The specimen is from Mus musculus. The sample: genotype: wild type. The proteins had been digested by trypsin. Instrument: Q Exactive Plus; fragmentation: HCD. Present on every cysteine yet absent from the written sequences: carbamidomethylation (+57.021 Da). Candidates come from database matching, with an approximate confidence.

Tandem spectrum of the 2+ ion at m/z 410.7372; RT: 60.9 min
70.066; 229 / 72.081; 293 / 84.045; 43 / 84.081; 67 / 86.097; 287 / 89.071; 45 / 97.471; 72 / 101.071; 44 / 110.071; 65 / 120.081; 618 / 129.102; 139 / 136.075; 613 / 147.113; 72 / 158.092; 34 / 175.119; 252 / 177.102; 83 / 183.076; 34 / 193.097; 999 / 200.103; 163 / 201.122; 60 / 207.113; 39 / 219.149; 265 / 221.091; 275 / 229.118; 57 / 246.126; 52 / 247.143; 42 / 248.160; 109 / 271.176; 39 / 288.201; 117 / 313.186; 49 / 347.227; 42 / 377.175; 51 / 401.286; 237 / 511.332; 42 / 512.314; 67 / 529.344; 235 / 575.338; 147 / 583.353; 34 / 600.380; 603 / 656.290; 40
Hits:
1. GYAQILR: 0.99
Molecular formula: C37H61N11O10; Share of listed intensity explained: 61%; Backbone bonds with an ion: 5 of 6; Observed mass: 819.460 Da; Order not shown by the fragments: G1-Y2
Matched peaks:
70.066; 229 <none> / 72.081; 293 <none> / 84.045; 43 <Imm-Q-NH3> / 84.081; 67 <none> / 86.097; 287 <Imm-L/I> / 89.071; 45 <none> / 97.471; 72 <none> / 101.071; 44 <Imm-Q> / 110.071; 65 <none> / 120.081; 618 <none> / 129.102; 139 <none> / 136.075; 613 <Imm-Y> / 147.113; 72 <none> / 158.092; 34 <y1-NH3+> / 175.119; 252 <y1+> / 177.102; 83 <none> / 183.076; 34 <none> / 193.097; 999 <a2+> / 200.103; 163 <internal AQ> / 201.122; 60 <none> / 207.113; 39 <none> / 219.149; 265 <none> / 221.091; 275 <b2+> / 229.118; 57 <none> / 246.126; 52 <none> / 247.143; 42 <none> / 248.160; 109 <none> / 271.176; 39 <y2-NH3+> / 288.201; 117 <y2+> / 313.186; 49 <internal AQI> / 347.227; 42 <none> / 377.175; 51 <none> / 401.286; 237 <y3+> / 511.332; 42 <y4-H2O+> / 512.314; 67 <y4-NH3+> / 529.344; 235 <y4+> / 575.338; 147 <none> / 583.353; 34 <y5-NH3+> / 600.380; 603 <y5+> / 656.290; 40 <none>